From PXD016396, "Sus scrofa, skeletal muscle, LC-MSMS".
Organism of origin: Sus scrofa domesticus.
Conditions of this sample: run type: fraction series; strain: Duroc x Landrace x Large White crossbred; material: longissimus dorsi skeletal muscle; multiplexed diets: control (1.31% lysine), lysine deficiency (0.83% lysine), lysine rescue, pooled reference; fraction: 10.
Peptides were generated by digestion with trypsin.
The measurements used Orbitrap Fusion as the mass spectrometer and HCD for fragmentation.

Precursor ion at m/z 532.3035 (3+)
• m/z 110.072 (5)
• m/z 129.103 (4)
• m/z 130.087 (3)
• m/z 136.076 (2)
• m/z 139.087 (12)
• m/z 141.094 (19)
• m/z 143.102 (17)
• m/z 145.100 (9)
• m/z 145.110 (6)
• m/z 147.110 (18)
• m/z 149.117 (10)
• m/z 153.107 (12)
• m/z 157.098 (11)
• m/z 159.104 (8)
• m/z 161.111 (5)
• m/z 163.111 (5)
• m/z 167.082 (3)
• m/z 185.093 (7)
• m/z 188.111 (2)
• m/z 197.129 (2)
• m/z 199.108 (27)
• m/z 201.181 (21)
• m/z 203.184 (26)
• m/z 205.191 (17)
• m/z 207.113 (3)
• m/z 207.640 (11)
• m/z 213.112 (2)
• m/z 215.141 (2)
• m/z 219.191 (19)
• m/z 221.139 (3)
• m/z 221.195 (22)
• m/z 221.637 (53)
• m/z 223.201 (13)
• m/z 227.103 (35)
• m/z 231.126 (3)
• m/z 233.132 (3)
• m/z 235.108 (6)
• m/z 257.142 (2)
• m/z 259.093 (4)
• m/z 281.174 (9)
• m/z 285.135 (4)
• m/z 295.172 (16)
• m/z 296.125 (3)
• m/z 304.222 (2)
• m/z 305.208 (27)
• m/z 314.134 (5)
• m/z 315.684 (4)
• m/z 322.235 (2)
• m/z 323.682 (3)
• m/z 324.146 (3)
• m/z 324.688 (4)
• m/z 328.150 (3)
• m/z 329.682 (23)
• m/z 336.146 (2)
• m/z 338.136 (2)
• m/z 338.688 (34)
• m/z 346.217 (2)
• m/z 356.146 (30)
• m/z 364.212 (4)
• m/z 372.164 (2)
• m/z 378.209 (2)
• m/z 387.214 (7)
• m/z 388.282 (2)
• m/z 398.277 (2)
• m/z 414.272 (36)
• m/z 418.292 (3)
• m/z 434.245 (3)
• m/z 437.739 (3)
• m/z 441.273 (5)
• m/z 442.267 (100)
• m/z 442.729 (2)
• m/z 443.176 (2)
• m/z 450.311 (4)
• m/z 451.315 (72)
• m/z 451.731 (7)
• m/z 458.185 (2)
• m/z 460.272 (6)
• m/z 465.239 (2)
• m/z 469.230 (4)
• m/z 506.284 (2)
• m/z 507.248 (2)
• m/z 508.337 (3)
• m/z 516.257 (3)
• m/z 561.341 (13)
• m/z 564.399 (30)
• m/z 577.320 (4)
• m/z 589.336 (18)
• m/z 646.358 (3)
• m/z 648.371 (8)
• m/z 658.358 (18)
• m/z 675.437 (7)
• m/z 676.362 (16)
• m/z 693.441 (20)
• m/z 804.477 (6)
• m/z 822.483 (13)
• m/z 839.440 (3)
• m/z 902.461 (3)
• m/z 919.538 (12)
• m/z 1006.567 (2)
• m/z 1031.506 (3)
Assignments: y1 +K(itraq8) at 451.315, y2 +L at 564.399, y3 +E at 693.441, y4 +E at 822.483, y5 +P at 919.538, y5²⁺ at 460.272, y6 +S at 1006.567, y7²⁺ +F at 577.320, b1 +(itraq8)-H at 442.267, b1²⁺ at 221.637, b2 +F at 589.336, b2²⁺ at 295.172, b3 +S at 676.362, b3²⁺ at 338.688, b4²⁺ +P at 387.214, b5 +E at 902.461, b5²⁺ at 451.731, b6 +E at 1031.506, b6²⁺ at 516.257, y4-H2O at 804.477, b3-H2O at 658.358, b3-H2O²⁺ at 329.682, b4-H2O²⁺ at 378.209, b5-H2O²⁺ at 442.729, b6-H2O²⁺ at 507.248, a1 at 414.272, a2 at 561.341, a3 at 648.371, internal SP-CO at 157.098, internal SP-H2O at 167.082, internal SP at 185.093, internal PE-CO at 199.108, internal FS-CO at 207.113, internal PE at 227.103, internal FS at 235.108, internal EE at 259.093, internal SPE-H2O at 296.125, internal SPE at 314.134, internal PEE at 356.146, internal SPEE at 443.176, imm H at 110.072
Candidate sequences:
- (itraq8)-HFSPEELK(itraq8), 99%
Mods: an iTRAQ 8-plex tag on the N-terminus and an iTRAQ 8-plex tag on K8
Elemental formula: C59[13C]14H115N17[15N]2O20
Monoisotopic mass: 1593.8976 Da
Explained intensity: 63%
Cleavages seen: 7 of 7
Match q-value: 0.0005
Neutral mass: 1593.889 Da
Stretches of unproven order: none